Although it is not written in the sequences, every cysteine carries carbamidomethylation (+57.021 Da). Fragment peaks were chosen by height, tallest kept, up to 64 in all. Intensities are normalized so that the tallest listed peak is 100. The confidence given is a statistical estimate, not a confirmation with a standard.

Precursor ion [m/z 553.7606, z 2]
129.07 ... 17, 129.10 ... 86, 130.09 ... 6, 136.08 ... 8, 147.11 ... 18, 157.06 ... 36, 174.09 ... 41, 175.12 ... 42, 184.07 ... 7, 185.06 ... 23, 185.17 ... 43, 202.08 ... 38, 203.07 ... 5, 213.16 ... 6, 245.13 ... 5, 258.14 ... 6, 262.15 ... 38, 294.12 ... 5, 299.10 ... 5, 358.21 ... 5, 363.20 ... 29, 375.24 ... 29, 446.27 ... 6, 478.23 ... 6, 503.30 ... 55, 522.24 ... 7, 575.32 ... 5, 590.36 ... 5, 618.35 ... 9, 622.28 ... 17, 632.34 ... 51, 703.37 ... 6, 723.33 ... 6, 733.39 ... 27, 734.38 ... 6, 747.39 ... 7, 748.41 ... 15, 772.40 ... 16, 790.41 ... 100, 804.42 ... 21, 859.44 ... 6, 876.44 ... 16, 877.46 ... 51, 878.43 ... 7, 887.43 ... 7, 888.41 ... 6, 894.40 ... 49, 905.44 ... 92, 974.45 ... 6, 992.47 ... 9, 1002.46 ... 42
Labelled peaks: 175.12: y1, 262.15: y2, 375.24: y3, 503.30: y4, 632.34: y5, 733.39: y6, 790.41: y7, 905.44: y8, 992.47: y9, 202.08: b2, 245.13: y2-NH3, 358.21: y3-NH3, 772.40: y7-H2O, 887.43: y8-H2O, 888.41: y8-NH3, 184.07: b2-H2O, 185.06: b2-NH3, 299.10: b3-H2O, 174.09: a2, 203.07: internal SD
Best candidate: NSDGTEQISR
Estimated probability: 0.99
Elemental formula: C42H71N15O20
Calculated mass: 1105.5000 Da
Precursor error: +6.0 ppm
Intensity explained: 52%
Cleavages seen: 9 of 9
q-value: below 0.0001

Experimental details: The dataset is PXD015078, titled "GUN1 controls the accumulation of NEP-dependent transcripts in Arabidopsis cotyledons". Organism of origin: Arabidopsis thaliana. Soluble proteins from ground 6 DAS seedlings in HEPES buffer, short SDS-PAGE, in-gel trypsin digestion; nanoLC on a 40 cm C18 column, 60 min gradient, Q Exactive HF DDA (top 30). Recorded for this sample: strain: Col-0; genotype: wild type; material: seedlings (cotyledons); treatment: lincomycin; time: 6 days after sowing; extract: soluble protein fraction. The digesting enzyme was trypsin.